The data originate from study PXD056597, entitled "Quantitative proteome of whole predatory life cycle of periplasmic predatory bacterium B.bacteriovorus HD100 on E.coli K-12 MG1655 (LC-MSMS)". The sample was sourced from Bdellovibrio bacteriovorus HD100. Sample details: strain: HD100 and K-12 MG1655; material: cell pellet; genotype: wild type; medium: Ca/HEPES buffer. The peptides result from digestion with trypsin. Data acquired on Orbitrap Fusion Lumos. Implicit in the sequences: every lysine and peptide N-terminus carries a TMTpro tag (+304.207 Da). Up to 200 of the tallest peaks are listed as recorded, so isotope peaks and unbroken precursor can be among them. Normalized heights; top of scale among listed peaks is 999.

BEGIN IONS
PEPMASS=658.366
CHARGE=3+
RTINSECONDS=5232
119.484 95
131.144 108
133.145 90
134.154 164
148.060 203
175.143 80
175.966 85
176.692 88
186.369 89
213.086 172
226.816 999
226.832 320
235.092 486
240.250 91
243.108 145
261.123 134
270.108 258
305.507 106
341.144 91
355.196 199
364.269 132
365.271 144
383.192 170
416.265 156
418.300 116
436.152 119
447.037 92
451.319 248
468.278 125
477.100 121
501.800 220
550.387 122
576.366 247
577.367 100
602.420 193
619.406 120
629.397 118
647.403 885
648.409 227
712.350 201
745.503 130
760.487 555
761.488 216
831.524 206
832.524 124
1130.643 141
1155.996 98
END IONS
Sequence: IASAIANGQIPDGLLSE
Assignment confidence: 0.99
Modifications: only the fixed ones; Formula: C80[13C]7H146N20[15N]2O29; Cleavages seen: 8 of 16; Stretches of unproven order: A2-S3, N7-Q9, I10-L15
Peak assignments: y1 (148.060) | y2 (235.092) | b1 (418.300) | b3 (576.366) | b4 (647.403) | b5 (760.487) | b6 (831.524) | b9 (1130.643) | y7-H2O (712.350) | b4-H2O (629.397) | a4 (619.406) | internal ANG (243.108) | internal PDG (270.108) | internal IPDG (383.192) | tag reporter (131.144) | tag reporter (133.145) | tag reporter (134.154) | b3 M+1 (577.367) | b4 M+1 (648.409) | b5 M+1 (761.488) | b6 M+1 (832.524)